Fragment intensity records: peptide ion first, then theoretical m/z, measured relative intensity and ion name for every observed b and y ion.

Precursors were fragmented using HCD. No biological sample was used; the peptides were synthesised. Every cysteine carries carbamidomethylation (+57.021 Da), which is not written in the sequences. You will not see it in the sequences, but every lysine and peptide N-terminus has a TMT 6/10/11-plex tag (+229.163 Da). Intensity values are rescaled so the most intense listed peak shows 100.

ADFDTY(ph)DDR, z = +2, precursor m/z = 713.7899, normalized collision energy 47
<peaks>
> 175.119 / 100 y1
> 290.146 / 89 y2
> 301.207 / 14 b1
> 405.173 / 5 y3
> 416.234 / 55 b2
> 563.303 / 10 b3
> 648.203 / 2 y4
> 678.330 / 37 b4
> 749.250 / 12 y5
> 779.377 / 5 b5
> 864.277 / 2 y6
> 1011.346 / 3 y7
</peaks>

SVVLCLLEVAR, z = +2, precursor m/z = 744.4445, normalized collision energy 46
<peaks>
> 175.119 / 100 y1
> 246.156 / 16 y2
> 317.202 / 77 b1
> 345.224 / 29 y3
> 416.271 / 68 b2
> 474.267 / 8 y4
> 487.279 / 2 y8++
> 515.339 / 84 b3
> 587.351 / 10 y5
> 628.423 / 61 b4
> 700.435 / 7 y6
> 788.454 / 60 b5
> 860.466 / 10 y7
> 901.538 / 26 b6
> 973.550 / 12 y8
> 1014.622 / 5 b7
> 1072.618 / 11 y9
> 1143.665 / 4 b8
> 1171.687 / 4 y10
</peaks>

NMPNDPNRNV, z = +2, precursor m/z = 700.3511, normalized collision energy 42
<peaks>
> 232.129 / 2 y2
> 344.213 / 50 b1
> 388.230 / 3 y3
> 475.254 / 31 b2
> 572.306 / 2 b3
> 584.790 / 2 b8++
> 599.326 / 100 y5
> 686.349 / 8 b4
> 801.376 / 46 b5
> 925.449 / 6 y8
> 1056.489 / 2 y9
</peaks>

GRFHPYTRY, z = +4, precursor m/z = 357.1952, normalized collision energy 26
<peaks>
> 182.081 / 7 y1
> 222.150 / 15 b2++
> 243.145 / 6 b4+++
> 295.684 / 10 b3++
> 338.182 / 3 y2
> 350.177 / 45 y5++
> 364.214 / 100 b4++
> 412.740 / 1 b5++
> 439.230 / 54 y3
> 443.293 / 3 b2
> 570.291 / 2 y8++
> 590.361 / 17 b3
> 602.293 / 90 y4
> 699.346 / 22 y5
</peaks>

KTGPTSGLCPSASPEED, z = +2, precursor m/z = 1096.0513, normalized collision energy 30
<peaks>
> 134.045 / 2 y1
> 263.087 / 4 y2
> 392.130 / 3 y3
> 489.183 / 86 y4
> 576.215 / 29 y5
> 587.428 / 13 b1
> 600.871 / 9 b8++
> 680.887 / 71 b9++
> 688.476 / 8 b2
> 729.413 / 4 b10++
> 745.497 / 7 b3
> 772.929 / 37 b11++
> 808.448 / 51 b12++
> 831.337 / 43 y8
> 851.964 / 100 b13++
> 900.490 / 3 b14++
> 943.598 / 10 b5
> 965.011 / 24 b15++
> 991.367 / 9 y9
> 1029.532 / 24 b16++
> 1030.630 / 7 b6
> 1200.735 / 27 b8
> 1360.766 / 45 b9
> 1544.851 / 6 b11
> 1615.888 / 10 b12
> 1702.920 / 17 b13
</peaks>

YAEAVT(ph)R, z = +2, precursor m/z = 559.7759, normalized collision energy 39
<peaks>
> 175.119 / 70 y1
> 393.234 / 43 b1
> 464.271 / 30 b2
> 593.313 / 100 b3
> 664.350 / 95 b4
> 763.419 / 26 b5
</peaks>